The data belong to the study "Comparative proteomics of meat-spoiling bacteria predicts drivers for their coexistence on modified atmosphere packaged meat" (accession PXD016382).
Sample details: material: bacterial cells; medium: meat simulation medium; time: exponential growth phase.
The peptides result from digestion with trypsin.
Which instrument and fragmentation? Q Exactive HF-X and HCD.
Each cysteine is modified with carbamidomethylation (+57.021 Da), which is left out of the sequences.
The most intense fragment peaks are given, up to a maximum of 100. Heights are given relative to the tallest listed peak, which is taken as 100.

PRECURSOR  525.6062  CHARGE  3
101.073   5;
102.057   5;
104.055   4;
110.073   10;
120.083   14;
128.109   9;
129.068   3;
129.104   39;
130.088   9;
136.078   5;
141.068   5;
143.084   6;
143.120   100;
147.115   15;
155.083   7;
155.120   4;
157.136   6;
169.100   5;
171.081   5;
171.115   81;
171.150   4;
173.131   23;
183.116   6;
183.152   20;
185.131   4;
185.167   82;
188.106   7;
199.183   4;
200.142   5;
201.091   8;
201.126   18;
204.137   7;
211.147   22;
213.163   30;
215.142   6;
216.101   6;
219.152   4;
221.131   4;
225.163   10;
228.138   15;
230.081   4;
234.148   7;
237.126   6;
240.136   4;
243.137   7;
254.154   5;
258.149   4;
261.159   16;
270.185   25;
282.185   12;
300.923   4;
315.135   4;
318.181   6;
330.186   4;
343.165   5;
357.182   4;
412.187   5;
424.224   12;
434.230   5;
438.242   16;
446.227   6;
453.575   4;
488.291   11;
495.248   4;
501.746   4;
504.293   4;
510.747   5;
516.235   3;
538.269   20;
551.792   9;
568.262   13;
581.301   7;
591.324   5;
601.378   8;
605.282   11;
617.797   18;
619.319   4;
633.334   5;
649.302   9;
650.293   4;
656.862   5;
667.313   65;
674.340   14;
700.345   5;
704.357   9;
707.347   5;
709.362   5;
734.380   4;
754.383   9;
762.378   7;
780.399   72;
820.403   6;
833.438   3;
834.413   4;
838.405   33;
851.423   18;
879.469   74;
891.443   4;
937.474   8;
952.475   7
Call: GGILVDEHYQTSQK
Probability correct: 90%
Molecular formula: C68H107N19O24
Monoisotopic mass: 1573.7736 Da
Error: +14.7 ppm
Bond coverage: 8 of 13
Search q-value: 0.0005
Marked peaks: y1 147.115, y5 591.324, y6 754.383, y7 891.443, y7(2+) 446.227, y8(2+) 510.747, y9(2+) 568.262, y10(2+) 617.797, y11(2+) 674.340, b3 228.138, y1-18 129.104, y1-17 130.088, y2-17 258.149, y8-18(2+) 501.746, a3 200.142, Imm-Q 101.073, Imm-E 102.057, Imm-H 110.073, Imm-Y 136.078
Likely also present: AVVIENYGGK, 2+, precursor 525.29. Ions: b2 171.115, y2 204.137, y3 261.159, b3 270.185, y4 424.224, y5 538.269, y6 667.313, y7 780.399, y8 879.469